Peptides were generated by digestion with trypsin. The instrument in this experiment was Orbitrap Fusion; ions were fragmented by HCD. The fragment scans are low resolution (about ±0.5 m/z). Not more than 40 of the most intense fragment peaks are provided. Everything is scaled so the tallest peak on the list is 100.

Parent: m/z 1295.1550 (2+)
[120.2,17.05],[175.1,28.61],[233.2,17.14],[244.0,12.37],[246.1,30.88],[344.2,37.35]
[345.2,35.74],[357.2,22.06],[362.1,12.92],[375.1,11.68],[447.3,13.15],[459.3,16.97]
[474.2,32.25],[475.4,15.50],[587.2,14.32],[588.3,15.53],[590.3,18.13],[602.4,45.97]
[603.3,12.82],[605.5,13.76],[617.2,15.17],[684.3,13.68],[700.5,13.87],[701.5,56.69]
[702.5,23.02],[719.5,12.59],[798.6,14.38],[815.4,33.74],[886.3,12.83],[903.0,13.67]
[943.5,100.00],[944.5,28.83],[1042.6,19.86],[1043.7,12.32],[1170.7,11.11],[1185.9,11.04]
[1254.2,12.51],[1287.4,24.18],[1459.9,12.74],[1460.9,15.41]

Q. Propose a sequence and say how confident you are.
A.
- ITFINEIADLC(cam)EQVGANVQEVAR (confidence 99%)

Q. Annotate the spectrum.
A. {"Imm-F": 120.2, "y1": 175.1, "y2": 246.1, "b3-H2O": 344.2, "b3": 362.1, "a4": 447.3, "y4": 474.2, "y5": 602.4, "y5+i": 603.3, "y6-NH3": 684.3, "b6-H2O": 700.5, "y6": 701.5, "y6+i": 702.5, "y7": 815.4, "y8": 886.3, "y9": 943.5, "y9+i": 944.5, "y10": 1042.6, "y10+i": 1043.7, "y11": 1170.7, "y13": 1459.9}

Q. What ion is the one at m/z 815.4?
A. The ion observed at m/z 815.4 is y7. It represents the last 7 residues (NVQEVAR), charge 1+.

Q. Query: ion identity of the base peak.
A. m/z 943.5 is due to y9, that is, the last 9 residues (GANVQEVAR), charge 1+.

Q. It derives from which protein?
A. UDP-glucose 6-dehydrogenase (BK022_05820, A0A1S1P9W5), residues 218 to 240 (not unique: other genes encoding it, 3).

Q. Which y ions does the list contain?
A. y1, y2, y4, y5, y6, y7, y8, y9, y10, y11 and y13.